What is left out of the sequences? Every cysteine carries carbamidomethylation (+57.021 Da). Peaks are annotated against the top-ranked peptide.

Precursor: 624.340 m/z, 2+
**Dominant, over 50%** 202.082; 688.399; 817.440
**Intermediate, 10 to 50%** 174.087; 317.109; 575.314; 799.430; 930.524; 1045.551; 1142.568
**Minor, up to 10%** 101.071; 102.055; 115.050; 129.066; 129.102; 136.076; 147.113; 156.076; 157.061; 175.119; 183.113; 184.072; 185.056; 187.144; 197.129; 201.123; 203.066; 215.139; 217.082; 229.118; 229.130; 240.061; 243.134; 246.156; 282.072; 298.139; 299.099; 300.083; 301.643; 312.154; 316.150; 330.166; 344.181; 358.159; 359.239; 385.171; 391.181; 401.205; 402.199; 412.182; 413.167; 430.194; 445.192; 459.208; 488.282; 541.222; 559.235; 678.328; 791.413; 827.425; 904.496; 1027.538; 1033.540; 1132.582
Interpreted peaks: 102.055 is E immonium | 129.102 is y1-H2O | 147.113 is y1 | 187.144 is a2 | 197.129 is b2-H2O | 215.139 is b2 | 344.181 is b3 | 391.181 is y3 | 678.328 is y6 | 791.413 is y7 | 904.496 is y8 | 1033.540 is y9
Ranking:
#1 ITELLSTVDEK, probability 90%
Modified residues: none
Monoisotopic mass: 1246.6656 Da
Observed mass: 1246.665 Da
Order not fixed by the main ion series: I1-T2, S6-V8, D9-E10

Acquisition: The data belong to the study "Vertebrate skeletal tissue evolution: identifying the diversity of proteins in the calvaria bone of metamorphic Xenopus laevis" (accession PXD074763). Sample organism: Xenopus laevis. Stage NF60 calvaria cleaned with collagenase/trypsin and dried, chondroitinase-treated, then extracted sequentially with 4 M guanidine (E1) and 0.5 M EDTA (E2). SP3 cleanup and trypsin digestion, reversed-phase nanoLC on UltiMate 3000 with Q Exactive HF-X, HCD. Experimental condition: material: calvaria bone (frontoparietal); time: stage NF60 (metamorphic tadpole). Protease used: trypsin. Instrument of acquisition: Q Exactive HF-X. Peaks come from MaxQuant's processed lists, in which most multiply charged fragments are given as 1+.